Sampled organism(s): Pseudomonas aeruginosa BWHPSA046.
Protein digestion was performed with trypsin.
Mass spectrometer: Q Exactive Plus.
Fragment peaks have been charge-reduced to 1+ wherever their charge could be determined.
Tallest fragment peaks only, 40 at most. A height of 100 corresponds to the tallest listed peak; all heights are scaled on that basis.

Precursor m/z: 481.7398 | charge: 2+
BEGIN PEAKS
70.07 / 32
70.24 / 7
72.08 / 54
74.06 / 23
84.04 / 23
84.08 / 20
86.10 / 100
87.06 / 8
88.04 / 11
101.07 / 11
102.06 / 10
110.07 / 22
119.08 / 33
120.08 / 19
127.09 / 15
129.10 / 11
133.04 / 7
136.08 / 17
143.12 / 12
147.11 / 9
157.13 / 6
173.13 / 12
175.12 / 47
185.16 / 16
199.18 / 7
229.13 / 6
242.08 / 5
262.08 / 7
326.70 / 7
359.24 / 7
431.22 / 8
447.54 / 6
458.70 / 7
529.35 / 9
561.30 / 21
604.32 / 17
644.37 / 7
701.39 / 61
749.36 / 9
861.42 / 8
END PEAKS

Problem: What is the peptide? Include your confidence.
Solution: TC[Carbamidomethyl]GDQLLR [98%]

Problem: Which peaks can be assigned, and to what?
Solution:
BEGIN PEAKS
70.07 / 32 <unassigned>
70.24 / 7 <unassigned>
72.08 / 54 <unassigned>
74.06 / 23 <a1>
84.04 / 23 <imm. Q-17>
84.08 / 20 <unassigned>
86.10 / 100 <imm. L/I>
87.06 / 8 <unassigned>
88.04 / 11 <imm. D>
101.07 / 11 <imm. Q>
102.06 / 10 <unassigned>
110.07 / 22 <unassigned>
119.08 / 33 <unassigned>
120.08 / 19 <unassigned>
127.09 / 15 <unassigned>
129.10 / 11 <unassigned>
133.04 / 7 <imm. C(cam)>
136.08 / 17 <unassigned>
143.12 / 12 <unassigned>
147.11 / 9 <unassigned>
157.13 / 6 <unassigned>
173.13 / 12 <unassigned>
175.12 / 47 <y1>
185.16 / 16 <unassigned>
199.18 / 7 <unassigned>
229.13 / 6 <unassigned>
242.08 / 5 <unassigned>
262.08 / 7 <b2>
326.70 / 7 <unassigned>
359.24 / 7 <unassigned>
431.22 / 8 <y7^2+>
447.54 / 6 <unassigned>
458.70 / 7 <unassigned>
529.35 / 9 <y4>
561.30 / 21 <unassigned>
604.32 / 17 <unassigned>
644.37 / 7 <y5>
701.39 / 61 <y6>
749.36 / 9 <unassigned>
861.42 / 8 <y7>
END PEAKS

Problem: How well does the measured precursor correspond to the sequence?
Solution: The mass error is -0.1 ppm, as the calculated m/z is 481.7398.

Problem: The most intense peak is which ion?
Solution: m/z 86.10, ion imm. L/I, the immonium ion of leucine or isoleucine.

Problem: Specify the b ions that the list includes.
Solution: b2.